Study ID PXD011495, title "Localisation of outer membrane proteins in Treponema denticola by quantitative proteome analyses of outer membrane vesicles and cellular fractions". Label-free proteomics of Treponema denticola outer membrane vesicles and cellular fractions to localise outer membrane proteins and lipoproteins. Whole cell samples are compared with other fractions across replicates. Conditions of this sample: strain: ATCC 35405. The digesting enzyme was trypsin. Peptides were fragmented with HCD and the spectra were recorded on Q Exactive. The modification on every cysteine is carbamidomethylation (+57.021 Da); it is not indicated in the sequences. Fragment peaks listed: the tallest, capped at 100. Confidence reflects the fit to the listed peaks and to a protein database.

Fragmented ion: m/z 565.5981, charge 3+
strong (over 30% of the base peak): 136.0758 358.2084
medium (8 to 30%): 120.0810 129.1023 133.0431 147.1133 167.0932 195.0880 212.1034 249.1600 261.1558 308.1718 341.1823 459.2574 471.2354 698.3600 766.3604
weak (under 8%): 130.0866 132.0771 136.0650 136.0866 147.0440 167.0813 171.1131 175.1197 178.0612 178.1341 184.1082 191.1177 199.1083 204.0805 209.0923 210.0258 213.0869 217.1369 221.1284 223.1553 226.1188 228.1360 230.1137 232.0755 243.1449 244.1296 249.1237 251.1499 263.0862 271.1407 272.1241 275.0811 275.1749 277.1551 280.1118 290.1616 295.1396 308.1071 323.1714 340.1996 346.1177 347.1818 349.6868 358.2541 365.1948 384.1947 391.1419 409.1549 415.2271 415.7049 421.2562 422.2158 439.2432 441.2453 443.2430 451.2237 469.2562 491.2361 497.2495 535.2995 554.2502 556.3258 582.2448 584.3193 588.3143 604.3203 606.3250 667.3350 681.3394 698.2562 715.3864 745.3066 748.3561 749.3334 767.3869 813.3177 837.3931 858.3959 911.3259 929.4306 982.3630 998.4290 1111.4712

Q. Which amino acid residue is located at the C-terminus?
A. The residue is lysine (K).

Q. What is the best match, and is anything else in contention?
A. YLGHINCACFTPNK 99%

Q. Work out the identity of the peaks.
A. 120.0810 = Imm-F; 129.1023 = y1-H2O; 130.0866 = y1-NH3; 133.0431 = Imm-C(cam); 136.0758 = Imm-Y; 147.1133 = y1; 167.0932 = int GH-CO; 171.1131 = int LG; 184.1082 = int PN-CO; 195.0880 = int GH; 199.1083 = int TP; 204.0805 = int CA-CO; 212.1034 = int PN; 221.1284 = y4-H2O++; 223.1553 = int HI-CO; 228.1360 = int IN; 232.0755 = int CA; 243.1449 = y2-H2O; 244.1296 = y2-NH3; 249.1237 = int FT; 249.1600 = a2; 251.1499 = int HI; 261.1558 = y2; 275.0811 = int NC; 277.1551 = b2; 280.1118 = int CF-CO; 308.1071 = int CF; 308.1718 = int LGH; 340.1996 = y3-H2O; 341.1823 = y3-NH3; 346.1177 = int NCA; 349.6868 = b6++; 358.2084 = y3; 365.1948 = int HIN; 391.1419 = int CFT-H2O; 409.1549 = int CFT; 421.2562 = int LGHI; 422.2158 = int GHIN; 441.2453 = y4-H2O; 443.2430 = a4; 459.2574 = y4; 471.2354 = b4; 556.3258 = a5; 584.3193 = b5; 588.3143 = y5-H2O; 606.3250 = y5; 681.3394 = b6-NH3; 698.3600 = b6; 749.3334 = y6-NH3; 766.3604 = y6; 837.3931 = y7; 858.3959 = b7; 929.4306 = b8; 1111.4712 = y9

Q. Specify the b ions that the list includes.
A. b2, b4, b5, b6, b7 and b8.

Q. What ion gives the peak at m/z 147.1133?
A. What appears at m/z 147.1133 is y1, namely the last residue (K), charge 1+.

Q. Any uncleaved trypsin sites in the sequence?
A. None present.

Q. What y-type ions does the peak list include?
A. y1, y2, y3, y4, y5, y6, y7 and y9.